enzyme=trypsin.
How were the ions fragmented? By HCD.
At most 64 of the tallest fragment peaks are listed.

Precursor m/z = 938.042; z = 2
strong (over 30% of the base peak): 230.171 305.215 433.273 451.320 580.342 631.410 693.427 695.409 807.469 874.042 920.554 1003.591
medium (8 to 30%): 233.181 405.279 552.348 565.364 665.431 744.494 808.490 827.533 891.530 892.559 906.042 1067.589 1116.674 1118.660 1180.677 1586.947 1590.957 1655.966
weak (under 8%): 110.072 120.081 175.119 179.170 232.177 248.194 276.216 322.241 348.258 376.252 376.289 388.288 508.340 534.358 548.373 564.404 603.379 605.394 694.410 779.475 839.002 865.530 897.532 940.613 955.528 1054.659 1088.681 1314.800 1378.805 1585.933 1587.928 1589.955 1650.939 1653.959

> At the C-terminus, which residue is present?
Lysine, K.

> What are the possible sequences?
(tmtpro)-QFINLM(ox)LPM(ox)K(tmtpro)
Probability: 99%
Could also be: none

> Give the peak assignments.
m/z 120.08: imm F
m/z 305.22: whole tag
m/z 405.28: a1
m/z 433.27: b1
m/z 451.32: y1
m/z 534.36: y2-64
m/z 552.35: a2
m/z 580.34: b2
m/z 631.41: y3-64
m/z 665.43: a3
m/z 693.43: b3
m/z 695.41: y3
m/z 744.49: y4-64
m/z 779.48: a4
m/z 807.47: b4
m/z 808.49: y4
m/z 891.53: y5-64
m/z 892.56: a5
m/z 906.04: p-64^2
m/z 920.55: b5
m/z 955.53: y5
m/z 1003.59: b6-64
m/z 1067.59: b6
m/z 1116.67: b7-64
m/z 1118.66: y7-64
m/z 1180.68: b7
m/z 1378.81: y9-64

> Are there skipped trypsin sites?
There are none.

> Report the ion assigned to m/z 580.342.
The peak at m/z 580.342 comes from b2, that is, the first 2 residues (QF), charge 1+.

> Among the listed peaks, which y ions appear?
y1, y3, y4 and y5.